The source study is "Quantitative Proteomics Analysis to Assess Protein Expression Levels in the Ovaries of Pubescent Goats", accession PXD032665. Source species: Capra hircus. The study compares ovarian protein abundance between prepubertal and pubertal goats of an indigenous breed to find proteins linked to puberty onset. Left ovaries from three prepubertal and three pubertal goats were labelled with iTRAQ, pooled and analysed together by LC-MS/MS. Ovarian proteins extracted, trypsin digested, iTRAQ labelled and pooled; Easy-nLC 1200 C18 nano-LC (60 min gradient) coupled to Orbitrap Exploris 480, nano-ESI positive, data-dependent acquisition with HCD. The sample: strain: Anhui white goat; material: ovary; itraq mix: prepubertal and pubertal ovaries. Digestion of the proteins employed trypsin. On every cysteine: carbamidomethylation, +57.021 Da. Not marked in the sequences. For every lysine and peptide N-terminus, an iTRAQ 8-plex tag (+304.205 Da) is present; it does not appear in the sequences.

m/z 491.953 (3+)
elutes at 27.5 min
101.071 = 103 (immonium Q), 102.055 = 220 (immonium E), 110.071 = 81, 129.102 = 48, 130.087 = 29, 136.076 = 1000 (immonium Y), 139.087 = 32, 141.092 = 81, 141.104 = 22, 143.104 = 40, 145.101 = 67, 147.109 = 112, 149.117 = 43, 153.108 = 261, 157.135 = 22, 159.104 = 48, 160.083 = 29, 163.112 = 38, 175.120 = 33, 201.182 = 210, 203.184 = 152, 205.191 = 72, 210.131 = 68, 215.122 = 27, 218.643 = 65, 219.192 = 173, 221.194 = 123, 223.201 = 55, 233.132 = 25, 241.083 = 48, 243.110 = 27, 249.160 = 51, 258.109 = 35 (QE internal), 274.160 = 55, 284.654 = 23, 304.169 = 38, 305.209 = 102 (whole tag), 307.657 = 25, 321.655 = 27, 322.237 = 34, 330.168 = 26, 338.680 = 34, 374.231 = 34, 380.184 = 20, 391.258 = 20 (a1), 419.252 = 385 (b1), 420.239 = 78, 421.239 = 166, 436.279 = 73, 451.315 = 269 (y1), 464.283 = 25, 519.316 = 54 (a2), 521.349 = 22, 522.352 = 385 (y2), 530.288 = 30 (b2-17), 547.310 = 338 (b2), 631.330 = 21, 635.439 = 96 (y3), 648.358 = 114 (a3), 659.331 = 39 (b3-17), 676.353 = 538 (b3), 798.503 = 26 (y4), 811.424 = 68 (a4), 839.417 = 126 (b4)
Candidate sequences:
  NQEYIAK [0.99]
Modified residues: only the fixed ones
Chemical formula: C52[13C]14H108N16[15N]2O19
Cleavages seen: 6 of 6
Precursor neutral mass: 1472.837 Da